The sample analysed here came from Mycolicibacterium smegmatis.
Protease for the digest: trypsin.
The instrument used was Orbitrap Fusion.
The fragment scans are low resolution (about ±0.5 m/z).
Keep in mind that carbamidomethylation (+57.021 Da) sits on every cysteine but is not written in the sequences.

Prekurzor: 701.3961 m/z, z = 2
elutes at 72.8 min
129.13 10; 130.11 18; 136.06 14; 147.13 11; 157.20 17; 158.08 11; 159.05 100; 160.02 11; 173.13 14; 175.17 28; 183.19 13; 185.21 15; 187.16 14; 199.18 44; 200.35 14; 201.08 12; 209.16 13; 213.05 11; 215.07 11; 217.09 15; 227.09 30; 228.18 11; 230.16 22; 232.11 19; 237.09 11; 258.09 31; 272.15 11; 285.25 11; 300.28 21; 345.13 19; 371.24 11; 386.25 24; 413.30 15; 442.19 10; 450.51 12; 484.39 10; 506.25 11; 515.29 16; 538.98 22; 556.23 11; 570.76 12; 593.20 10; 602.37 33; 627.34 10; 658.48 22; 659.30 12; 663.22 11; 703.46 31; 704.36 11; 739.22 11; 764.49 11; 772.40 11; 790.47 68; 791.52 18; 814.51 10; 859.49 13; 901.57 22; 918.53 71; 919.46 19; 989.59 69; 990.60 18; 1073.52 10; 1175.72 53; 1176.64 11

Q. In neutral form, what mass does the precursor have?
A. Result 1400.778 Da; calc: (m/z − 1.00728) × 2.

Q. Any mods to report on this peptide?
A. No, nothing to report.

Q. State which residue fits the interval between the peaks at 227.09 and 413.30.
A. The spacing comes out at 186.21. That corresponds to tryptophan (W), residue mass 186.08.

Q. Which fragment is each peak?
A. 175.17 is y1, 232.11 is y2, 345.13 is y3, 515.29 is y5, 602.37 is y6, 703.46 is y7, 790.47 is y8, 918.53 is y9, 989.59 is y10, 1175.72 is y11, 227.09 is b2, 413.30 is b3, 484.39 is b4, 157.20 is y1-18, 209.16 is b2-18, 199.18 is a2, 859.49 is a8, 159.05 is immonium W, 704.36 is y7+i, 791.52 is y8+i, 919.46 is y9+i, 990.60 is y10+i, 1176.64 is y11+i

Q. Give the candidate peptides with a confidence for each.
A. LIWAQSTSGIIGR, 99%

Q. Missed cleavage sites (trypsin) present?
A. Zero missed sites.

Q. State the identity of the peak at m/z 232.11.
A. It is y2 at m/z 232.11: the last 2 residues (GR), charge 1+.